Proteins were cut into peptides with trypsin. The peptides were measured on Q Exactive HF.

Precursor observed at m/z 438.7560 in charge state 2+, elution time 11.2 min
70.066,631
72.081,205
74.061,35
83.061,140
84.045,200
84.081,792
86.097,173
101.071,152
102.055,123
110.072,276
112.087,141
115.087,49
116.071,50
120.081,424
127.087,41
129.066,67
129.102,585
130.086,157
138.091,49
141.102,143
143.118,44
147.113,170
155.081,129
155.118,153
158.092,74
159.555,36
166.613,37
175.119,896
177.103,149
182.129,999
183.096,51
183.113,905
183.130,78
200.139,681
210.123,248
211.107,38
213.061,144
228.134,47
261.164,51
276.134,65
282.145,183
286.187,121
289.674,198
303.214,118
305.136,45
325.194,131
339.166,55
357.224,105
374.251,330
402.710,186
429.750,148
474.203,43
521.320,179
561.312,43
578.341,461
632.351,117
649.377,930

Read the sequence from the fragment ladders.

A precursor at m/z 438.7560 with charge 2+ means a neutral mass of 875.497 Da.

In the y series, reading runs from the C-terminus and begins at water plus a proton (19.018):
y1 175.119: +156.101 = R
y2 303.214: +128.095 = K
y3 374.251: +71.037 = A
y4 521.320: +147.069 = F
y5 578.341: +57.021 = G
y6 649.377: +71.036 = A
Last y ion to MH+: 227.13 = a gap that could be A + R, or L/I + N, or Q + V

Partial sequence: [227.13]AGFAKR.

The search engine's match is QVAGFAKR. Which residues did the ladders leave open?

227.13 Da is QV, whose residues add up to 227.127.
The whole peptide comes to 875.498 Da, against 875.497 measured.

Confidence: near certain
Fragment annotation: 649.38 (y6), 175.12 (y1), 84.08 (immonium K-NH3), 200.14 (a2), 578.34 (y5), 120.08 (immonium F), 374.25 (y3), 210.12 (b2-H2O), 72.08 (immonium V), 84.05 (immonium Q-NH3), 289.67 (y5^2+), 282.15 (b3-NH3), 521.32 (y4), 101.07 (a1), 429.75 (p-H2O^2+), 112.09 (immonium R-NH3), 325.19 (y6^2+), 286.19 (y2-NH3), 303.21 (y2), 632.35 (y6-NH3), 357.22 (y3-NH3), 158.09 (y1-NH3), 129.07 (internal AG), 276.13 (internal AGF), 339.17 (b4-NH3), 261.16 (y4^2+), 228.13 (b2), 561.31 (y5-NH3), 211.11 (b2-NH3)